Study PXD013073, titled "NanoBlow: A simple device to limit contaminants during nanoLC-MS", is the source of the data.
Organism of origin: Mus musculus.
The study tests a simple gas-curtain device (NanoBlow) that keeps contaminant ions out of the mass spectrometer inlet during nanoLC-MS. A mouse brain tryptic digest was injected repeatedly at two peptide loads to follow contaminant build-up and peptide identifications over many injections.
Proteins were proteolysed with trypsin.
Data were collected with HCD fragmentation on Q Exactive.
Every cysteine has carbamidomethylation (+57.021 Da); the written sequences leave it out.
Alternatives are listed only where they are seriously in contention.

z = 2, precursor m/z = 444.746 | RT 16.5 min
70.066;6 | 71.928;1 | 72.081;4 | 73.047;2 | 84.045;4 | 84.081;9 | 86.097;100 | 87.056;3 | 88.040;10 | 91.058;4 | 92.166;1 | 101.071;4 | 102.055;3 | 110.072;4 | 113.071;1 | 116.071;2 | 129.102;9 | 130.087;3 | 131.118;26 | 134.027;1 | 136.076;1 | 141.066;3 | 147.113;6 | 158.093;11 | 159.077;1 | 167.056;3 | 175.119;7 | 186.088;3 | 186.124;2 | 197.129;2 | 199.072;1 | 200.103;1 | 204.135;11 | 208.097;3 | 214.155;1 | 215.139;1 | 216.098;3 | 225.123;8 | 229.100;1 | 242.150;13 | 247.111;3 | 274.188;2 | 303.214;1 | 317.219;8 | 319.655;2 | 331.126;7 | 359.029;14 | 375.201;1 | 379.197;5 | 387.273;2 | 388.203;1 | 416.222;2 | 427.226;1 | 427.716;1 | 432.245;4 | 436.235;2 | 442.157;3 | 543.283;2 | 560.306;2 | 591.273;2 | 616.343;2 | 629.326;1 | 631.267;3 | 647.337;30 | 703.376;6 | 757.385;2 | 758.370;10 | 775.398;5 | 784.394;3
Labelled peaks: imm(Q-NH3) = 84.045, imm(K-NH3) = 84.081, imm(L/I) = 86.097, imm(D) = 88.040, imm(Q) = 101.071, y1-H2O+ = 129.102, y1-NH3+ = 130.087, y1+ = 147.113, y2-H2O+ = 186.124, y2+ = 204.135, a2+ = 214.155, QS internal = 216.098, b2-NH3+ = 225.123, b2+ = 242.150, y3+ = 317.219, SQD internal = 331.126, y7-H2O++ = 379.197, y7++ = 388.203, y4+ = 432.245, precursor-NH3++ = 436.235, y5-NH3+ = 543.283, y5+ = 560.306, y6-H2O+ = 629.326, y6+ = 647.337, y7-H2O+ = 757.385, y7-NH3+ = 758.370, y7+ = 775.398
Proposed sequence: LQSQDLGK
Confidence in the match: 0.99
Alternative assignments: none found
Mods: none
Bonds covered: 7 of 7
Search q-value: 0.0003
Protein match: Spectrin beta chain (Sptbn2, Q68FG2)
Protein positions: 554-561
Measured neutral mass: 887.477 Da